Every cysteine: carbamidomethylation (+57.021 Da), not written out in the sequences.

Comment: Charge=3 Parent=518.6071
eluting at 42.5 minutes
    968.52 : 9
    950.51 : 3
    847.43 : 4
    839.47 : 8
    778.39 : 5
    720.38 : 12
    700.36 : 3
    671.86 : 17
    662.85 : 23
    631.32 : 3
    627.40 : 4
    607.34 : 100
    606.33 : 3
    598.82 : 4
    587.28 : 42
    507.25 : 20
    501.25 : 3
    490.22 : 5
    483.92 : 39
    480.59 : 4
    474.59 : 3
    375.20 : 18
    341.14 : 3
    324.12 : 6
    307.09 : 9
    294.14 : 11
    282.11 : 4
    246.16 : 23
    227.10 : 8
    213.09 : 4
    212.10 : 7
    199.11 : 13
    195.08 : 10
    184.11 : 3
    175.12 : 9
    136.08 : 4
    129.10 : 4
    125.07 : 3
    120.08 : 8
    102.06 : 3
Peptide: NPEPLRFLPDEAR, confident, 99%
Calculated mass: 1552.7998 Da
Mass error: -0.2 ppm
Intensity explained: 75%
Bond coverage: 10 of 12
Observed mass: 1552.799 Da
Residues the ladder does not order: P4-R6
Annotation: 102.06 -> imm. E, 120.08 -> imm. F, 175.12 -> y1, 184.11 -> a2, 195.08 -> b2-NH3, 199.11 -> internal-PE-CO, 212.10 -> b2, 213.09 -> internal-PD, 227.10 -> internal-PE, 246.16 -> y2, 294.14 -> y5^2, 324.12 -> b3-NH3, 341.14 -> b3, 375.20 -> y3, 480.59 -> y12^3, 490.22 -> y4, 587.28 -> y5, 598.82 -> y10-NH3^2, 607.34 -> y10^2, 627.40 -> internal-PLRFL, 662.85 -> y11-H2O^2, 671.86 -> y11^2, 700.36 -> y6, 720.38 -> y12^2, 847.43 -> y7, 950.51 -> b8-NH3

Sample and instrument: Organism of origin: Homo sapiens. Experimental condition: material: right atrium biopsy; clinical group: mitral valve regurgitation; fraction: 12. Protease used: trypsin. Instrument: Q Exactive (fragmentation by HCD).